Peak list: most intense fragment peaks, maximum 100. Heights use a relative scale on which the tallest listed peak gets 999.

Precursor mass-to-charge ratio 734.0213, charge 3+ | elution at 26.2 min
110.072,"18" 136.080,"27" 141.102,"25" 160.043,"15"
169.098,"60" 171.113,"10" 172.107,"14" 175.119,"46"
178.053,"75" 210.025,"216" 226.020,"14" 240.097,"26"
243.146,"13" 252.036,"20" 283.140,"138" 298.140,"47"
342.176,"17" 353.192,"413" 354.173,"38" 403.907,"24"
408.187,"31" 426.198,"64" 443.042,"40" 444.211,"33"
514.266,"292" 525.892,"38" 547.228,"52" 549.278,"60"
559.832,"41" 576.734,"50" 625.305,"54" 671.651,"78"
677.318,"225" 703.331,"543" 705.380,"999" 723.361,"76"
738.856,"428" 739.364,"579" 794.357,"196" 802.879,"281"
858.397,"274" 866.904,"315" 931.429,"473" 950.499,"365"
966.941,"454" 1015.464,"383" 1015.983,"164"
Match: VAPAEQQAGGSGAGAGADPNYRR
Conf.: very likely, 90%
Competing matches: none
Intensity explained: 74%
From protein: Isocitrate lyase (CHLRE_03g149250v5, A0A2K3DVM0)
Residues: 442-464
Neutral mass: 2199.042 Da
Order taken from the database: V1-A2, G9-D18, P19-R22
Marked peaks:
internal AP-CO	141.102
internal AP	169.098
b2	171.113
y1	175.119
internal PAE	298.140
y5++	353.192
internal PAEQ	426.198
y21+++	677.318
y15++	703.331
y5	705.380
y16++	738.856
y16++ isotope	739.364
y17-NH3++	794.357
y17++	802.879
y18-NH3++	858.397
y18++	866.904
y19++	931.429
y20++	966.941
y21++	1015.464

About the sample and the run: Organism of origin: Chlamydomonas reinhardtii. Sample details: material: isolated lipid droplets; treatment: nitrogen starvation; genotype: abhd1-1 knockout. Cleaved with trypsin. Measured on Q Exactive HF.